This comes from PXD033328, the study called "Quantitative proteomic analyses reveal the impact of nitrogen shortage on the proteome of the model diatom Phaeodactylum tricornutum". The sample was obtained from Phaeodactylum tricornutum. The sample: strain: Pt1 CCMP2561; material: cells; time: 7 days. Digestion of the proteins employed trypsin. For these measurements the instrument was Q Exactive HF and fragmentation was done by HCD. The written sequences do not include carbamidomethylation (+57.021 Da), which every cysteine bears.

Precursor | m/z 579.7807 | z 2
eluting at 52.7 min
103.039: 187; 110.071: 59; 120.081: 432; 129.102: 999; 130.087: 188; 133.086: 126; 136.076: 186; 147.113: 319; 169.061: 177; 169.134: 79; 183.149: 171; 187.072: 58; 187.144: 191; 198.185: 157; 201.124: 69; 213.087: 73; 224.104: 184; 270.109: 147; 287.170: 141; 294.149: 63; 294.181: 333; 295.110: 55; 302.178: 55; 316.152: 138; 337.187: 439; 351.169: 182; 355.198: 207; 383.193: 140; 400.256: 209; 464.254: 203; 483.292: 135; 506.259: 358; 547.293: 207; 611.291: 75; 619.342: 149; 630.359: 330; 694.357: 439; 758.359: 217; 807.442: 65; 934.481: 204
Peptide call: EGTIFM[Oxidation]LGM[Oxidation]K (prob. 0.99)
Modified residues: oxidation on M6 and oxidation on M9
Theoretical neutral mass: 1157.5461 Da
Error: +0.7 ppm
Share of listed intensity explained: 57%
Organism: Phaeodactylum tricornutum
Precursor neutral mass: 1157.547 Da
Fragment annotation:
147.113: y1
294.149: y2
351.169: y3
464.254: y4
611.291: y5
758.359: y6
187.072: b2
129.102: y1-H2O
130.087: y1-NH3
287.170: y3-CH4SO
400.256: y4-CH4SO
547.293: y5-CH4SO
694.357: y6-CH4SO
807.442: y7-CH4SO
506.259: y9-H2O^2
169.061: b2-H2O
270.109: b3-H2O
383.193: b4-H2O
120.081: immonium F